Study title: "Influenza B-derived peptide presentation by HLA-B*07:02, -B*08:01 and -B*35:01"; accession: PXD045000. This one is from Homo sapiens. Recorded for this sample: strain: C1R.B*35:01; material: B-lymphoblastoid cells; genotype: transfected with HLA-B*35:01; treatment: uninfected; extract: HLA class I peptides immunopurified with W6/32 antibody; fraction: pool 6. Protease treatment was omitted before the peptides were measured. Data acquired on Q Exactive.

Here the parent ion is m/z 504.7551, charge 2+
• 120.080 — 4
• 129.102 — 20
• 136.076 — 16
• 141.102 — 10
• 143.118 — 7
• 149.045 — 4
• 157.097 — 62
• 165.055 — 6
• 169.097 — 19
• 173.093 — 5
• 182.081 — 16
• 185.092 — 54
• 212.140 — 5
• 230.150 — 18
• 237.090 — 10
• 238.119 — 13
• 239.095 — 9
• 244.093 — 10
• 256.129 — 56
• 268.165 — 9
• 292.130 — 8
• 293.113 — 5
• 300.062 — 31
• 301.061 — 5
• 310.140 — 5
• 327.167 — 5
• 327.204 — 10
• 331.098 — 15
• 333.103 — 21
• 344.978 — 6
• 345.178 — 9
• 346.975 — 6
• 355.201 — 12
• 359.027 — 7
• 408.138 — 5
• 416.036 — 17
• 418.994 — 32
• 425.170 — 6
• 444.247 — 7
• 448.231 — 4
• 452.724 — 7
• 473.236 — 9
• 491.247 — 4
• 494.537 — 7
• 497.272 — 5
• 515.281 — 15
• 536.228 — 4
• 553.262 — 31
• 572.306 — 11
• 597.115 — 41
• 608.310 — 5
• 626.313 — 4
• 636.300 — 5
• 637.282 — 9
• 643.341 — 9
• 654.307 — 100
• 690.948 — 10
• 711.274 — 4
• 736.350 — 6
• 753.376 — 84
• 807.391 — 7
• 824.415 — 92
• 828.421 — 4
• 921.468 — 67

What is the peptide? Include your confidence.
SPAVTKDQY
Posterior probability: 0.99

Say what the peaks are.
654.307 is y5+, 824.415 is y7+, 753.376 is y6+, 921.468 is y8+, 157.097 is a2+, 256.129 is b3+, 185.092 is b2+, 553.262 is y4+, 169.097 is int PA, 230.150 is int TK, 136.076 is immonium Y, 182.081 is y1+, 238.119 is b3-H2O+, 355.201 is b4+, 244.093 is int DQ, 327.204 is a4+, 141.102 is int PA-CO, 345.178 is int TKD, 473.236 is int TKDQ, 637.282 is y5-NH3+, 268.165 is int PAV, 292.130 is y2-H2O+, 807.391 is y7-NH3+, 444.247 is int VTKD, 452.724 is y8-NH3++, 425.170 is y3+, 736.350 is y6-NH3+, 293.113 is y2-NH3+, 310.140 is y2+, 212.140 is int TK-H2O, 327.167 is int TKD-H2O, 636.300 is y5-H2O+, 408.138 is y3-NH3+